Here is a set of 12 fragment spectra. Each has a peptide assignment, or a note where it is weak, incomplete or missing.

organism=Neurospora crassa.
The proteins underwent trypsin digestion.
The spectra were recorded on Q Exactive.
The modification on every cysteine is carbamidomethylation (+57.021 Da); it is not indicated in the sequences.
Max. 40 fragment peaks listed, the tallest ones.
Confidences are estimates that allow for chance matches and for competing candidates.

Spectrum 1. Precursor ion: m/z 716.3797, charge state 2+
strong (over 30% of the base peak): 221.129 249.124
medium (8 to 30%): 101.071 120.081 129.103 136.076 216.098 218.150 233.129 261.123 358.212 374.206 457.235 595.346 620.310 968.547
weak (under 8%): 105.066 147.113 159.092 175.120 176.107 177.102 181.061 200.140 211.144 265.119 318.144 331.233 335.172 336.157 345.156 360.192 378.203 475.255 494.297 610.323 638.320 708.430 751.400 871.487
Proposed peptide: TFSQPYLTYIAK, probability 0.99
Modifications: none
Formula: C69H102N14O19
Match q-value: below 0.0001
Measured neutral mass: 1430.745 Da
Matched peaks:
immonium Q 101.07
immonium F 120.08
y1-18 129.10
immonium Y 136.08
y1 147.11
y2-18 200.14
int SQ 216.10
y2 218.15
a2 221.13
int PY-28 233.13
b2 249.12
int PY 261.12
int TY 265.12
b3-18 318.14
y3 331.23
b3 336.16
int YLT-18 360.19
int PYL 374.21
int YLT 378.20
int PYLT 475.26
y4 494.30
y5 595.35
int PYLTY 638.32
y6 708.43
int PYLTYI 751.40
y7 871.49
y8 968.55

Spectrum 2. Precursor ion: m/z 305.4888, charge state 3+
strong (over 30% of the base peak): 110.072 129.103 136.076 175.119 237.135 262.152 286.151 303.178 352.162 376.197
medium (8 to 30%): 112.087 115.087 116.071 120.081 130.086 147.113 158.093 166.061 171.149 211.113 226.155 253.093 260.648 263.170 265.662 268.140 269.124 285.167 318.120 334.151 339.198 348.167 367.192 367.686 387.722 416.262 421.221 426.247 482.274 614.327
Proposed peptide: VHDM[Oxidation]IQR, probability 0.99
Modifications: oxidation on M4
Formula: C37H63N13O12S
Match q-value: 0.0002
Measured neutral mass: 913.445 Da
Matched peaks:
immonium H 110.07
immonium R-17 112.09
y1-17 158.09
y1 175.12
b2 237.14
int HD 253.09
y2-18 285.17
y2-17 286.15
y2 303.18
b3-18 334.15
b3 352.16
y3 416.26
y5-64 614.33

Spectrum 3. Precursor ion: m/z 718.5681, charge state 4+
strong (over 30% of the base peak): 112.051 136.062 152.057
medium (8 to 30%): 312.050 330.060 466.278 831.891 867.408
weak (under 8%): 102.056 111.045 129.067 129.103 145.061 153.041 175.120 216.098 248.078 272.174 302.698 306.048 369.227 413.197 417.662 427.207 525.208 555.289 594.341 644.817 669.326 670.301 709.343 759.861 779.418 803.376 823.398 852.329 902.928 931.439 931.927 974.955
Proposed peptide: RNSS[Phospho]PTEASGAAGSTETTSGGSSRPGPER, probability 0.65; alternatively RNS[Phospho]SPTEASGAAGSTETTSGGSSRPGPER, probability 0.20
Measured neutral mass: 2870.243 Da
Matched peaks, assuming the first:
immonium E 102.06
y1 175.12
int ASG 216.10
b8-98(2+) 413.20
b7-18(2+) 417.66
b4-98 427.21
b10-18(2+) 525.21
y5 555.29
y13(2+) 644.82
y14(2+) 709.34
y15(2+) 759.86
y16(2+) 803.38
y17(2+) 831.89
b7 852.33
y18(2+) 867.41
y19(2+) 902.93
y20(2+) 931.44
y21(2+) 974.96

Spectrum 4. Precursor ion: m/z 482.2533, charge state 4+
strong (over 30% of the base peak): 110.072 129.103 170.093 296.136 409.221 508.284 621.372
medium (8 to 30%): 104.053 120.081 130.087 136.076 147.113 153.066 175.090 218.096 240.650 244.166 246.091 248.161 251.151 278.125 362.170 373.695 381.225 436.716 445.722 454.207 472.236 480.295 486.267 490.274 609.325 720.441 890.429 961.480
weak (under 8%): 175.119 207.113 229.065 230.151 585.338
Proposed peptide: SAHLVLVNMASGHTPYTK, probability 0.99
Modifications: none
Formula: C85H136N24O25S
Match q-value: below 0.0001
Measured neutral mass: 1924.984 Da
Matched peaks:
immonium M 104.05
immonium H 110.07
y1-18 129.10
y1-17 130.09
immonium Y 136.08
y1 147.11
int NM-28 218.10
y2-18 230.15
int NM 246.09
y2 248.16
int HL 251.15
b3-18 278.13
b3 296.14
int TPY 362.17
y6(2+) 373.70
a4 381.23
b4 409.22
y8-18(2+) 436.72
y8(2+) 445.72
y9-18(2+) 472.24
a5 480.30
b5-18 490.27
b5 508.28
y5 609.33
b6 621.37
b7 720.44
y9 961.48

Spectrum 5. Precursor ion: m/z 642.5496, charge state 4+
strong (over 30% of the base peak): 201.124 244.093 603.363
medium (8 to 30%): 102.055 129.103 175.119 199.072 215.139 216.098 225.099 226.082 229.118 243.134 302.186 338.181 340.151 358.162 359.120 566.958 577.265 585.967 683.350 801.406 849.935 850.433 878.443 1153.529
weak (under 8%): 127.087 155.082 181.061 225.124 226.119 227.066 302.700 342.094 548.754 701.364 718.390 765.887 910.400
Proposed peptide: NEDIELGPAEGRGS[Phospho]TDKDPFLAR, probability 0.55; alternatively NEDIELGPAEGRGST[Phospho]DKDPFLAR, probability 0.35
Measured neutral mass: 2566.169 Da
Matched peaks, assuming the first:
immonium E 102.06
int GP-28 127.09
int GP 155.08
y1 175.12
int DI-28 201.12
int IE-28 215.14
a2 216.10
int IE-18 225.12
b2-18 226.08
int GPA 226.12
b2-17 227.07
int DI 229.12
int IE 243.13
b2 244.09
y5(2+) 302.19
int EDI-18 340.15
b3-17 342.09
int EDI 358.16
b3 359.12
y5 603.36
y6-17 701.36
y6 718.39
y14-98(2+) 765.89
y15-98(2+) 801.41
y16-98(2+) 849.94
y16-98(2+) M+1 850.43
y17-98(2+) 878.44

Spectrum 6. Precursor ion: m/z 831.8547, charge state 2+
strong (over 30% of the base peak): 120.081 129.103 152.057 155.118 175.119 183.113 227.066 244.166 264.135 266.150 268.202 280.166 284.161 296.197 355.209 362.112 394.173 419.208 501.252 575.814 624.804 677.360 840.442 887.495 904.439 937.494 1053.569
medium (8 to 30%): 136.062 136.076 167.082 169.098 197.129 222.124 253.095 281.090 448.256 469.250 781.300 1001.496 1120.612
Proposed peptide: S[Phospho]LLTS[Phospho]PPSGMLPM[Oxidation]R, probability 0.75; alternatively S[Phospho]LLT[Phospho]SPPSGMLPM[Oxidation]R, probability 0.10
Measured neutral mass: 1661.695 Da
Matched peaks, assuming the first:
y1 175.12
b2-98 183.11
a2 253.10
b2 281.09
b3-98 296.20
y3-64 355.21
int S[Phospho]PP 362.11
b3 394.17
y3 419.21
y9-64(2+) 469.25
y9(2+) 501.25
y8-64 840.44
y8 904.44
y9-64 937.49
y9 1001.50

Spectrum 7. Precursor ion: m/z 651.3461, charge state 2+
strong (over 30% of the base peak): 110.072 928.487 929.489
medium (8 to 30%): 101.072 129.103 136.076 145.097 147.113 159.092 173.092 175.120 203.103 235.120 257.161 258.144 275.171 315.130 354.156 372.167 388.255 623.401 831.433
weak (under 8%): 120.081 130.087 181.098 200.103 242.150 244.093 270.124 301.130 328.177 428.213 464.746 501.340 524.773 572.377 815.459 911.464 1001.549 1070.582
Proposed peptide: TAQWNEAIIQK, probability 0.99
Modifications: none
Formula: C58H92N16O18
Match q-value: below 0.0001
Measured neutral mass: 1300.678 Da
Matched peaks:
immonium Q 101.07
y1-18 129.10
y1-17 130.09
a2 145.10
y1 147.11
immonium W 159.09
b2 173.09
y2-18 257.16
y2-17 258.14
y2 275.17
int NEA 315.13
y3 388.26
int NEAI 428.21
y4 501.34
y5 572.38
y7 815.46
y8 1001.55

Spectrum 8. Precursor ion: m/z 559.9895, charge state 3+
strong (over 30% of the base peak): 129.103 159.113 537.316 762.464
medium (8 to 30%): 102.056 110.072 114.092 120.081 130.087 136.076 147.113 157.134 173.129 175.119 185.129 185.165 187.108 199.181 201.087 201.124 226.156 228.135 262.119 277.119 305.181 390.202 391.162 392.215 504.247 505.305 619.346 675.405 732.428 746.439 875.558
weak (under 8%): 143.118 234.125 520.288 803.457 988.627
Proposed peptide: KIVDYLAEAGLISGTK, probability 0.90
Modifications: none
Formula: C76H128N18O24
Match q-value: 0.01
Measured neutral mass: 1676.947 Da
Matched peaks:
immonium E 102.06
y1-18 129.10
y1-17 130.09
immonium Y 136.08
y1 147.11
y3 305.18
y4 392.22
y5 505.31
b5 619.35
y7 675.41
b6 732.43
y8 746.44
b7 803.46

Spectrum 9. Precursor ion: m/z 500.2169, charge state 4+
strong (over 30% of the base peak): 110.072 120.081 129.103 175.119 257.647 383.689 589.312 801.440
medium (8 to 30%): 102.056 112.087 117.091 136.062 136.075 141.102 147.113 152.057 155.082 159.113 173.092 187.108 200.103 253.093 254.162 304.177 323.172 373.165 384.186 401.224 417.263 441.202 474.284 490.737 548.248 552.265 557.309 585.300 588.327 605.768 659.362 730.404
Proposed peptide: RFLGDTDDVDHDNRS[Phospho]R, probability 0.99
Modifications: phosphorylation on S15
Formula: C77H121N28O33P
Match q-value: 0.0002
Measured neutral mass: 1996.838 Da
Matched peaks:
immonium H 110.07
immonium R-17 112.09
immonium F 120.08
y1 175.12
int DH 253.09
y4-98(2+) 257.65
b2 304.18
y6-98(2+) 383.69
b3 417.26
y7-98(2+) 441.20
b4 474.28
y8-98(2+) 490.74
y9-98(2+) 548.25
b5 589.31
y10-98(2+) 605.77

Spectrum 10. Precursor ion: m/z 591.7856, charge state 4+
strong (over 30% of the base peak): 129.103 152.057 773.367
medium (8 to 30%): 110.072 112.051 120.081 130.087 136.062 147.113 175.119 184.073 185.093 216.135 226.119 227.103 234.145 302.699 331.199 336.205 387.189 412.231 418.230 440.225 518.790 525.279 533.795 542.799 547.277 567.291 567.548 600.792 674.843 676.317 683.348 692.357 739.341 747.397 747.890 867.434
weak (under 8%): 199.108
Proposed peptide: RS[Phospho]SVSKPARDPSDKPEESPSK, probability 0.40; alternatively RSS[Phospho]VSKPARDPSDKPEESPSK, probability 0.40; alternatively RSSVS[Phospho]KPARDPSDKPEESPSK, probability 0.15
Measured neutral mass: 2363.113 Da
Matched peaks, assuming the first:
y1-18 129.10
y1-17 130.09
y1 147.11
y2-18 216.14
y2 234.15
y3 331.20
y7(2+) 387.19
b4-98 412.23
y4 418.23
int PARD 440.23
b10-98(2+) 533.80
y5 547.28
parent-98(4+) 567.29
y11(2+) 600.79
y6 676.32
b13-98(2+) 683.35
b14-98(2+) 747.40
y7 773.37

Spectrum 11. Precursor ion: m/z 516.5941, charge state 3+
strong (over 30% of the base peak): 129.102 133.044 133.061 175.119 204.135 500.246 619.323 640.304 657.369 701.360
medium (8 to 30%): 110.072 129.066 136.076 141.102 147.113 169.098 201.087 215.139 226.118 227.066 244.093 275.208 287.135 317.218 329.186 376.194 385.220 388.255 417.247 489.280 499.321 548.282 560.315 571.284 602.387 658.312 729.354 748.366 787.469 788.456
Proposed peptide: KAELDDKEAMIER, probability 0.90
Modifications: none
Formula: C64H110N18O24S
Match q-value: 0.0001
Measured neutral mass: 1546.760 Da
Matched peaks:
y1 175.12
y2-17 287.14
b3 329.19
y3 417.25
y4 548.28
y5 619.32
y6 748.37

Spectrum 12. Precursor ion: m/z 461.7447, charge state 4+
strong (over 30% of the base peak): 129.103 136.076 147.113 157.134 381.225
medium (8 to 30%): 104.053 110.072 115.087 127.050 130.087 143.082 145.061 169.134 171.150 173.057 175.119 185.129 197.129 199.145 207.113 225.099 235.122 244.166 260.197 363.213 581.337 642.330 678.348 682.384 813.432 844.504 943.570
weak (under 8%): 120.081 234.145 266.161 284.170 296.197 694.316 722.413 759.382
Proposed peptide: AIAAYASDEHKQDALLK, probability 0.90
Modifications: none
Formula: C81H130N22O27
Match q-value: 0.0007
Measured neutral mass: 1842.950 Da
Matched peaks:
immonium H 110.07
y1-18 129.10
y1-17 130.09
immonium Y 136.08
y1 147.11
a2 157.13
b2 185.13
y2 260.20
y11(2+) 642.33
y13(2+) 759.38